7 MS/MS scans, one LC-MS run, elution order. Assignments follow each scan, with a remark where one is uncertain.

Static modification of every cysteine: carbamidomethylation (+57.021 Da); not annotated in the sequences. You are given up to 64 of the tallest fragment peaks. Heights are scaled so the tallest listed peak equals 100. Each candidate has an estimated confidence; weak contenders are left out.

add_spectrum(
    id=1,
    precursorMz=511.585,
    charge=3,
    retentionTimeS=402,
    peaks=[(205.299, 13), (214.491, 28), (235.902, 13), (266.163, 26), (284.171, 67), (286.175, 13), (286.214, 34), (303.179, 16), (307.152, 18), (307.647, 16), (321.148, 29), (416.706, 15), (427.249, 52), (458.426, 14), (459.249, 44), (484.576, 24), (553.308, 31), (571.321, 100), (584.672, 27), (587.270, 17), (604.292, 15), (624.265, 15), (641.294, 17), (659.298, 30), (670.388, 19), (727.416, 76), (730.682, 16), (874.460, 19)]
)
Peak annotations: 284.171: y2+ +HK; 571.321: y4+ +SK(+72.02); 670.388: y5+ +V; 727.416: y6+ +G; 874.460: y7+ +M(+15.99); 659.298: b6+; 266.163: y2-H2O+; 553.308: y4-H2O+; 641.294: b6-H2O+; 321.148: b6-H2O++
Top candidate: KEENGTM(+15.99)GVSK(+72.02)HK - tentative, 40%

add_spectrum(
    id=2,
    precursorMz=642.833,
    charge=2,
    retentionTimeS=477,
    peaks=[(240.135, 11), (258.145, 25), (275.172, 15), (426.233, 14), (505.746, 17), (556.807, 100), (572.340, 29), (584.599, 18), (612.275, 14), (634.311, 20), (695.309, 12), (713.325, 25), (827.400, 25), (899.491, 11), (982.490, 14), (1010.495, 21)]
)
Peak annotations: 275.172: y2+ +QK; 572.340: y4+ +PK(+72.02); 899.491: y7+ +PET; 556.807: y9++ +GR; 612.275: b6+; 713.325: b7+ +T; 1010.495: b9+ +PK(+72.02); 505.746: b9++; 258.145: y2-NH3+; 695.309: b7-H2O+; 634.311: prec-NH3++; 426.233: internal PK(+72.02)Q
Top candidate: GDGRPETPK(+72.02)QK - fairly confident, 90%
Elemental formula: C53H89N17O20; Cleavages seen: 5 of 10; Organism: Homo sapiens

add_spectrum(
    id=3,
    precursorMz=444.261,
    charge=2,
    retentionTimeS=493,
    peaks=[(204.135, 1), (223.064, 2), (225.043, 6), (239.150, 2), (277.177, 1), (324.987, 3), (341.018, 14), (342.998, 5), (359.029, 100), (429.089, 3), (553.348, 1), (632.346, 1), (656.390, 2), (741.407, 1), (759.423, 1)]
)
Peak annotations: 204.135: y2+ +GK; 632.346: y5+ +PK(+72.02)M; 553.348: b4+; 277.177: b4++; 741.407: b6+ +MG; 239.150: b2-NH3+
Top candidate: VRPK(+72.02)MGK - tentative, 40%

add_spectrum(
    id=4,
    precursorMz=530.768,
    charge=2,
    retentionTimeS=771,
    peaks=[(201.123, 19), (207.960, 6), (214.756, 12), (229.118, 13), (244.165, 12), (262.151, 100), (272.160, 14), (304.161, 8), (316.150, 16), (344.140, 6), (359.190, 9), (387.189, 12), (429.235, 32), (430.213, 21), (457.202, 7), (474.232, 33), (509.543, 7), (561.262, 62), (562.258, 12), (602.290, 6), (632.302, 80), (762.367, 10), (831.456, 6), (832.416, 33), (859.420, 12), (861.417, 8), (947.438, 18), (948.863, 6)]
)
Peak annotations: 262.151: y2+ +SR; 474.232: y4+ +PD; 561.262: y5+ +S; 632.302: y6+ +A; 832.416: y7+ +K(+72.02); 947.438: y8+ +D; 229.118: b2+ +LD; 429.235: b3+ +K(+72.02); 457.202: y4-NH3+; 201.123: a2+; 244.165: internal K(+72.02)A-CO; 272.160: internal K(+72.02)A; 316.150: internal DK(+72.02); 359.190: internal K(+72.02)AS; 387.189: internal DK(+72.02)A
Top candidate: LDK(+72.02)ASPDSR - fairly confident, 90%
Elemental formula: C43H73N13O18; Cleavages seen: 6 of 8; Organism: Homo sapiens

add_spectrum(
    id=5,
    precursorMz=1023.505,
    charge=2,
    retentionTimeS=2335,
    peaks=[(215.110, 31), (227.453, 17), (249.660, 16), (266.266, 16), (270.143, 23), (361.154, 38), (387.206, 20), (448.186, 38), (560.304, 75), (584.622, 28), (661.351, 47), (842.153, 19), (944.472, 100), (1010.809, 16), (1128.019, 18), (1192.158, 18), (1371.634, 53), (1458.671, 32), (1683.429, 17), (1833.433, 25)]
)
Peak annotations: 560.304: y5+; 661.351: y6+ +T; 944.472: y9+ +PAD; 1371.634: y13+; 1458.671: y14+ +S; 387.206: b3+ +ILC; 361.154: internal CK(+72.02); 448.186: internal CK(+72.02)S
Top candidate: ILCK(+72.02)SPQSDPADTPTNTK isolated at M+1 - tentative, 40%

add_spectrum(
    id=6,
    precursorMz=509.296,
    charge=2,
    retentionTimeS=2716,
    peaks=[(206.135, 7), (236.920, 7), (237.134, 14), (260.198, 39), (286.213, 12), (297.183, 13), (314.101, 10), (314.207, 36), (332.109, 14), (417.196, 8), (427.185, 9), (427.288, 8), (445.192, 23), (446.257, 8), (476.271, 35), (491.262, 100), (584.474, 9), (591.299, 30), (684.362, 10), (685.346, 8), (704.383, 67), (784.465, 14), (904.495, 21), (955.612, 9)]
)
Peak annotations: 260.198: y2+ +IK; 476.271: y4+ +SE; 591.299: y5+ +D; 704.383: y6+ +I; 904.495: y7+ +K(+72.02); 314.207: b2+ +LK(+72.02); 427.288: b3+ +I; 297.183: b2-NH3+; 286.213: a2+; 314.101: internal DSE-H2O; 332.109: internal DSE; 445.192: internal IDSE
Top candidate: LK(+72.02)IDSEIK - leaning, 75%

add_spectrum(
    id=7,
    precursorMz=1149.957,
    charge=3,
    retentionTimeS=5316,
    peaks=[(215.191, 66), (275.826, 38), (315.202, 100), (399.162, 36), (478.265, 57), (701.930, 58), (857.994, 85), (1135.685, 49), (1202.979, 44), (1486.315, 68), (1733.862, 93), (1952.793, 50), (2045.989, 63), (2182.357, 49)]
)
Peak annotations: 315.202: y3+ +PAK; 478.265: y4+ +Y; 1733.862: y17+; 2045.989: y20+ +PSQ; 1135.685: b9+; 701.930: b12++ +PVA; 857.994: b15++ +PSQ
Top candidate: RPETKLK(+72.02)PLPVAPSQPTLGSSNINGSIDYPAK - doubtful, 20%; or RPETK(+72.02)LKPLPVAPSQPTLGSSNINGSIDYPAK - doubtful, 15%
These differ only in where the modification sits.

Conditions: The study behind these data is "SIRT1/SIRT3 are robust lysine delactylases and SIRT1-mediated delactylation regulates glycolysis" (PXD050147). Organism(s): Homo sapiens. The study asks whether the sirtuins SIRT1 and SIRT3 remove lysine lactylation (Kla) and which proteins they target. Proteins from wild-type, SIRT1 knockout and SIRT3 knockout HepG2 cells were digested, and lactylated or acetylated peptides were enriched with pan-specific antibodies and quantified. Sample conditions: strain: HepG2; material: cells; health: hepatoblastoma; genotype: SIRT1 knockout; extract: lysine lactylation peptide enrichment (pan anti-Kla). The sample was digested using trypsin. Fragmentation by HCD; spectra measured on Q Exactive HF.